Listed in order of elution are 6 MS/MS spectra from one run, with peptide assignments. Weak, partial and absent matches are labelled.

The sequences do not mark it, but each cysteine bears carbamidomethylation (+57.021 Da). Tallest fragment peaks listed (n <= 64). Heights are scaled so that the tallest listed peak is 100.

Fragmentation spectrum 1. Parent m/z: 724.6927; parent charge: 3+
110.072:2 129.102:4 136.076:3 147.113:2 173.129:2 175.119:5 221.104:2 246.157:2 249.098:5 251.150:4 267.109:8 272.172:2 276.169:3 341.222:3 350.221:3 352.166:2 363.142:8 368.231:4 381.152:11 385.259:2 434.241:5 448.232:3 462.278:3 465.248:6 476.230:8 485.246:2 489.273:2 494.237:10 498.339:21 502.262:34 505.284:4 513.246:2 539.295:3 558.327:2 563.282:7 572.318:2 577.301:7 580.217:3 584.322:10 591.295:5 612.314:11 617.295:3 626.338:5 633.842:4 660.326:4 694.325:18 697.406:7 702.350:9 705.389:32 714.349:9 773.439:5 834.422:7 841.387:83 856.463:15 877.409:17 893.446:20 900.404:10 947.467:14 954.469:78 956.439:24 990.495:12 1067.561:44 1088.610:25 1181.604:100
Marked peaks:
110.07,imm. H
136.08,imm. Y
175.12,y1
276.17,y2
502.26,y4
591.30,b10(2+)
617.30,y5
714.35,y6
877.41,y7
947.47,b8
990.50,y8
Suggested sequence: KALQDM[Oxidation]PFPHIYPDPETR as its M+1 isotope
Probability correct: 90%
Mods: oxidation on M6; Calculated monoisotopic mass: 2170.0517 Da; Matched intensity: 14%; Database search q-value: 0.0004; Observed mass: 2171.056 Da (M+1 peak)

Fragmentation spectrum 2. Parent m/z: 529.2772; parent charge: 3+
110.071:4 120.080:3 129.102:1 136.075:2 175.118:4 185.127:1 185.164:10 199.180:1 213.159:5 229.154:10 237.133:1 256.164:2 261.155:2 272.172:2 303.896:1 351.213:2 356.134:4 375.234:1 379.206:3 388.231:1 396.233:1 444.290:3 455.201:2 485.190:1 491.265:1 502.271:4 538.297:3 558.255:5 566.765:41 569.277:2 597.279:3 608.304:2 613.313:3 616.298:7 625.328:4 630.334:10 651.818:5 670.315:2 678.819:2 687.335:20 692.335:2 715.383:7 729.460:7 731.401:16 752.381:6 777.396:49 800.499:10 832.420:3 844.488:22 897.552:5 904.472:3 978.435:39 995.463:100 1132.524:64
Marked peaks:
110.07,imm. H
120.08,imm. F
175.12,y1
185.13,LA internal
185.16,a2
213.16,b2
237.13,VH internal
256.16,LAA internal
356.13,HW[Dioxidation] internal
379.21,AAVH internal
388.23,y3
455.20,VHW[Dioxidation] internal
502.27,y4
558.26,y8-17(2+)
566.77,y8(2+)
616.30,y9(2+)
630.33,y5
651.82,y10(2+)
678.82,y11-17(2+)
687.34,y11(2+)
777.40,y6
978.44,y7-17
995.46,y7
1132.52,y8
Suggested sequence: VLAAVHW[Dioxidation]FQNNVR
Probability correct: 90%
Mods: dioxidation on W7; Calculated monoisotopic mass: 1584.8161 Da; Matched intensity: 75%; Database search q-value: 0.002; Observed mass: 1584.810 Da

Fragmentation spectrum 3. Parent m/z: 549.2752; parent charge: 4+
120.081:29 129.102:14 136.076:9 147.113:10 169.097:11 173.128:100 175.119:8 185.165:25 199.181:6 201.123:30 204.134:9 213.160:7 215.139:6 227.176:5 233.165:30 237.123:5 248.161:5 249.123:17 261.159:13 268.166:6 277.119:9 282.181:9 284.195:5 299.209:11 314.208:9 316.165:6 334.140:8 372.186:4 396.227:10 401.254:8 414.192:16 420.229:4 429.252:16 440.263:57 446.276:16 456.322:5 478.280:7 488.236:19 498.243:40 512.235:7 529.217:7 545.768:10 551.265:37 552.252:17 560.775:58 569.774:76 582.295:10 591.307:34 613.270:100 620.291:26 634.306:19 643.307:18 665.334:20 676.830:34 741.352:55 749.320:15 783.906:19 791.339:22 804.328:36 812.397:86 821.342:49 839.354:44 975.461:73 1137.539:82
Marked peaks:
136.08,imm. Y
175.12,y1
372.19,AKN[Deamidated]G internal
488.24,y8(2+)
498.24,y4
569.77,y9(2+)
613.27,y5
620.29,y10(2+)
676.83,y11(2+)
741.35,y6
783.91,y13(2+)
812.40,y7
975.46,y8
Suggested sequence: AGADELATLLTYYAKN[Deamidated]GHER
Probability correct: 99%
Mods: deamidation on N16; Calculated monoisotopic mass: 2193.0702 Da; Matched intensity: 35%; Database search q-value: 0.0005; Observed mass: 2193.072 Da

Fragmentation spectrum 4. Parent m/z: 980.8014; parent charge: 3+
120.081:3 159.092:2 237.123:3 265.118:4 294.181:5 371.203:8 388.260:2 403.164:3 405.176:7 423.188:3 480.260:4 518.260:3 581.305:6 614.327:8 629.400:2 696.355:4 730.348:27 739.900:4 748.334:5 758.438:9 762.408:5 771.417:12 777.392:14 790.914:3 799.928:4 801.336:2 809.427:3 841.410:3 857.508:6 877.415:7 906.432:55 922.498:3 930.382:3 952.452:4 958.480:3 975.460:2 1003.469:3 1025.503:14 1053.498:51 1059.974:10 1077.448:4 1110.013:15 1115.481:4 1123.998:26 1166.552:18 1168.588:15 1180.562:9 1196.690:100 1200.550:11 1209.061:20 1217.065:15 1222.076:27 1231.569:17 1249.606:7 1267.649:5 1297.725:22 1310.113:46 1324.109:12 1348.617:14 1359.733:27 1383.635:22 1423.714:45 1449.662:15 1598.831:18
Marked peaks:
120.08,b2-17(2+)
159.09,imm. W
294.18,y2
371.20,b3
480.26,y3
581.31,y4
614.33,b6
777.39,b7
906.43,b8
1025.50,a9
1053.50,b9
1059.97,b18(2+)
1115.48,b19-17(2+)
1124.00,b19(2+)
1180.56,b20(2+)
1222.08,b21-18(2+)
1249.61,b11
1324.11,b22(2+)
1348.62,y10
1383.64,y23-18(2+)
1449.66,y11
Suggested sequence: RVDGSVYEFPVNQTFNENQITWFK with a sodium ion in place of a proton (+21.982 Da) (unlocalised)
Probability correct: 90%
Observed mass: 2939.382 Da

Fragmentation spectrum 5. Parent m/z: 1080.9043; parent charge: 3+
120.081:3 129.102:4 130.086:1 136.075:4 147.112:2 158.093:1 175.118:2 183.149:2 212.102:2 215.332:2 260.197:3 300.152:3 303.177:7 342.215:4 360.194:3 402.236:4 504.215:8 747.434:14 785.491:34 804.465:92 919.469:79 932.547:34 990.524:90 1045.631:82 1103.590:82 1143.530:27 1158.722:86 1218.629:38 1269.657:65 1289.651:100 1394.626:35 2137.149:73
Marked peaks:
120.08,imm. F
129.10,y1-18
130.09,y1-17
136.08,imm. Y
147.11,y1
260.20,y2
300.15,ADI internal
747.43,y6
785.49,b7
804.47,y7
919.47,y8
932.55,b8
990.52,y9
1045.63,b9
1103.59,y10
1158.72,b10
1218.63,y11
1289.65,y12
Suggested sequence: YGLKPIIFLINNGGYASEADIADGPYNIIK as its M+1 isotope
Probability correct: 65%
Alternatives: YGLKPIIFLINN[Deamidated]GGYASEADIADGPYNIIK 20%; something unlisted 15%
Observed mass: 3239.691 Da (M+1 peak)

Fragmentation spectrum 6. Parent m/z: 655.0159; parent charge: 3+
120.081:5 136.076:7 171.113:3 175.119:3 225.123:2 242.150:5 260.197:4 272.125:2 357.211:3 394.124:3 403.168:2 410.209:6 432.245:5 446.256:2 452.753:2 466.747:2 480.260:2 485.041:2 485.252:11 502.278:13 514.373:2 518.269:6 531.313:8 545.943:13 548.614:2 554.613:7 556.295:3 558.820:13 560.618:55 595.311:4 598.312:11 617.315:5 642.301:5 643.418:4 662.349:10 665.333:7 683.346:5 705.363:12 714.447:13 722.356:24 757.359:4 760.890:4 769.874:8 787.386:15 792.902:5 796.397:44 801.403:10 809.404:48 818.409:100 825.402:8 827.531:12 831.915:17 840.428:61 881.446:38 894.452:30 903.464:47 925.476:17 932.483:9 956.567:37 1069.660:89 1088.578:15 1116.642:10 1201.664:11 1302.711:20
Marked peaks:
120.08,imm. F
171.11,b2
175.12,y1
410.21,y8(2+)
466.75,y9(2+)
518.27,y5
560.62,y16(3+)
598.31,y17(3+)
617.32,y18(3+)
665.33,y6
722.36,y7
801.40,y8-18
831.92,y16-17(2+)
840.43,y16(2+)
925.48,y18(2+)
932.48,b9
1088.58,y11
1201.66,y12
1302.71,y13
Suggested sequence: LGLPELTLGVLPGFGGTQR with a calcium ion in place of two protons (+37.947 Da) (unlocalised)
Probability correct: 90%
Observed mass: 1962.026 Da

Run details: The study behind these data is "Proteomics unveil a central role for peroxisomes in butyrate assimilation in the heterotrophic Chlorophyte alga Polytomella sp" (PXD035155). Species: Polytomella sp. SAG 198.80. Peptides were generated by digestion with trypsin. Spectra from Q Exactive HF.